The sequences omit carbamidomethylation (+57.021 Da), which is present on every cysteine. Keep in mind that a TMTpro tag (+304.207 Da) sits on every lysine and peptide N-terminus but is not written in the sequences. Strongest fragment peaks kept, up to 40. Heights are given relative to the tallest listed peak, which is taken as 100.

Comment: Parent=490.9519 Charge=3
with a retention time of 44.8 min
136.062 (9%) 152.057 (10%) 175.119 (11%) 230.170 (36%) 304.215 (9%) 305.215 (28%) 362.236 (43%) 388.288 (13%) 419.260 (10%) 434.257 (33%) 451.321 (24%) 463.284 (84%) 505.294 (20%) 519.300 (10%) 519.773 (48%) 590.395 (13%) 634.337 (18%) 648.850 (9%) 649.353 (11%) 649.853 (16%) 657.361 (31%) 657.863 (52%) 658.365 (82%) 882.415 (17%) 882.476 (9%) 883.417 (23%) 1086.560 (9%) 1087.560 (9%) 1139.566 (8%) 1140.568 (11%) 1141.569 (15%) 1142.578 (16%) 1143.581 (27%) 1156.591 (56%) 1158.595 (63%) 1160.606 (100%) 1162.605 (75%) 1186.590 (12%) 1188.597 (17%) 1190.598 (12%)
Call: EAETERK
Chance of being right: 0.90
Chemical formula: C50[13C]14H109N13[15N]4O21 | Intensity explained: 15% | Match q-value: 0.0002 | Order not shown by the fragments: T4-E5
Labelled peaks:
434.257  b1
305.215  cleaved tag
451.321  y1
505.294  b2
634.337  b3
590.395  y2-NH3
519.300  y6++
419.260  y4++
304.215  y2++

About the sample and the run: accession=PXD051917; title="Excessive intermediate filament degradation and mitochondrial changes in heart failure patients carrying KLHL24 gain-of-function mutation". Sample species: Homo sapiens. Protease for the digest: trypsin. MS2 spectra: HCD, acquired on Orbitrap Exploris 480.